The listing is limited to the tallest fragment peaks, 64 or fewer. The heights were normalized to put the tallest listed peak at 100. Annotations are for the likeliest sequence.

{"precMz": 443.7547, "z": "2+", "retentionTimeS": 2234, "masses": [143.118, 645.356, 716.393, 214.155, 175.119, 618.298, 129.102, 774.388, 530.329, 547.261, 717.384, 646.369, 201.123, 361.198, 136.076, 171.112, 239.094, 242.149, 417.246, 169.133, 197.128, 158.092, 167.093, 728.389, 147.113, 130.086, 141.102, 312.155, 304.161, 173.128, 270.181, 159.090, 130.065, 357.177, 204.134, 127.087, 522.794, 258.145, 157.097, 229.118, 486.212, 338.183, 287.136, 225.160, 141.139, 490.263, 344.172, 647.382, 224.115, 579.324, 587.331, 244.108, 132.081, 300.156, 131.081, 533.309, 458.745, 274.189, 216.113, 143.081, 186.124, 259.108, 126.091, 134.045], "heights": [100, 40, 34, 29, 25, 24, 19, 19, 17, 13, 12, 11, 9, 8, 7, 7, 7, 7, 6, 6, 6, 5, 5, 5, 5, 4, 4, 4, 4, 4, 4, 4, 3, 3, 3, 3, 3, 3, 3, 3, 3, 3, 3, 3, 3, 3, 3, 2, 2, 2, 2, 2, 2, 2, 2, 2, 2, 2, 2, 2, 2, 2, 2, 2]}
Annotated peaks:
* 175.12 = y1
* 304.16 = y2
* 417.25 = y3
* 530.33 = y4
* 645.36 = y5
* 716.39 = y6
* 171.11 = b1
* 242.15 = b2
* 357.18 = b3
* 158.09 = y1-NH3
* 287.14 = y2-NH3
* 143.12 = a1
* 214.16 = a2
* 201.12 = int. DL-CO
* 229.12 = int. DL
* 300.16 = int. ADL
Candidate: (cam)-LADLIER
Probability correct: 85%
Competing matches: other 15%
Modifications: carbamidomethylation on the N-terminus
Molecular formula: C38H67N11O13
Precursor mass error: +3.2 ppm
Intensity explained: 55%
Backbone bonds with an ion: 6 of 6
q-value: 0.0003
Observed mass: 885.495 Da
Order not shown by the fragments: none

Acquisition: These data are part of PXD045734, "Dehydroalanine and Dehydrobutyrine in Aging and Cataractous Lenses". The material is from Homo sapiens. Sample details: material: lens fiber cells; extract: urea-insoluble fraction; lens region: cortex. Cleavage enzyme: trypsin. Acquisition: HCD on Q Exactive.